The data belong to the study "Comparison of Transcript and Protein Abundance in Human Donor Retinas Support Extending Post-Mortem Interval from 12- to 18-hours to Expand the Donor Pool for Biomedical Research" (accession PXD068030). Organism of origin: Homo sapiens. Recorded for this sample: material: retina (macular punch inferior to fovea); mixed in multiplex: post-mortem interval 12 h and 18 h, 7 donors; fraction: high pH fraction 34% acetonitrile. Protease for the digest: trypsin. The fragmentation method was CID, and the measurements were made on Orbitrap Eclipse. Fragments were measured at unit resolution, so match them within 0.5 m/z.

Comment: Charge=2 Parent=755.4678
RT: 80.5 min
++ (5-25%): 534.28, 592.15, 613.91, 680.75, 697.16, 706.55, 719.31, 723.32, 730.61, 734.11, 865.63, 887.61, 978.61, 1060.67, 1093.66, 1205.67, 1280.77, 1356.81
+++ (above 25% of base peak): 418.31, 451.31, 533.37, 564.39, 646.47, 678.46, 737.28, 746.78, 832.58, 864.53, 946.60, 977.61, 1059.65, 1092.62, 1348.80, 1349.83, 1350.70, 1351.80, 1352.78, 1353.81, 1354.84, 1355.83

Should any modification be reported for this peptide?
Yes - a TMTpro tag on the N-terminus and a TMTpro tag on K7.

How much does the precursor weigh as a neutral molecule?
Mass (neutral) 1508.921 Da, computed as (m/z − 1.00728) × 2.

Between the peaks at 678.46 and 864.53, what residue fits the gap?
That is a gap of 186.07, so it matches tryptophan (W) (residue mass 186.08).

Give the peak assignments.
b1 418.31; y1 451.31; b2 533.37; b2 M+1 534.28; y2 564.39; b3 646.47; y3 678.46; precursor-H2O++ 746.78; b4 832.58; y4 864.53; y4 M+1 865.63; b5 946.60; y5 977.61; y5 M+1 978.61; b6 1059.65; b6 M+1 1060.67; y6 1092.62; y6 M+1 1093.66

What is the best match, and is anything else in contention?
[TMTpro]-LDIWNIK[TMTpro]
Est. probability: 99%